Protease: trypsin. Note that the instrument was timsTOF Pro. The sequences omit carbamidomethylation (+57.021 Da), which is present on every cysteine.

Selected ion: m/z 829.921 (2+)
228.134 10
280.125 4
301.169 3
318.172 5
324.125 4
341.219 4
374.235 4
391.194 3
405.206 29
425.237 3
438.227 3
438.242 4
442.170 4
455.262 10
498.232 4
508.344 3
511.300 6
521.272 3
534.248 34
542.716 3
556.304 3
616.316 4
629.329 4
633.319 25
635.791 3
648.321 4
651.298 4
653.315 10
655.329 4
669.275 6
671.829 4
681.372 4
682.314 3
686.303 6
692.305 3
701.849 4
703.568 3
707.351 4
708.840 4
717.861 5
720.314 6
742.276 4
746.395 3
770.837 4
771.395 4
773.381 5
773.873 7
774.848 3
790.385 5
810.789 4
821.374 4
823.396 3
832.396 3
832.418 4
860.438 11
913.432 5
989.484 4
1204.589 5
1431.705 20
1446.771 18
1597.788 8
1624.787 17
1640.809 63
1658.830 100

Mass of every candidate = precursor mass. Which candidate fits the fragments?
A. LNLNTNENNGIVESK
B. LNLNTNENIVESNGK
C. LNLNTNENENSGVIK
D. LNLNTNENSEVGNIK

B, which is LNLNTNENIVESNGK. Count of matched b and y ions: 11 for A, 15 for B, 11 for C and 12 for D.

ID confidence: 99%
Explained peaks:
1658.83 parent
534.25 y(5)
405.21 y(4)
633.32 y(6)
1431.71 y(13)
860.44 y(8)
653.32 b(6)-NH3
228.13 b(2)
455.26 b(4)
1204.59 y(11)
773.38 y(14)²⁺
913.43 b(8)
318.17 y(3)
438.24 b(4)-NH3
707.35 y(13)-H2O²⁺
341.22 b(3)
651.30 y(12)-NH3²⁺
989.48 y(9)
556.30 b(5)
746.40 y(7)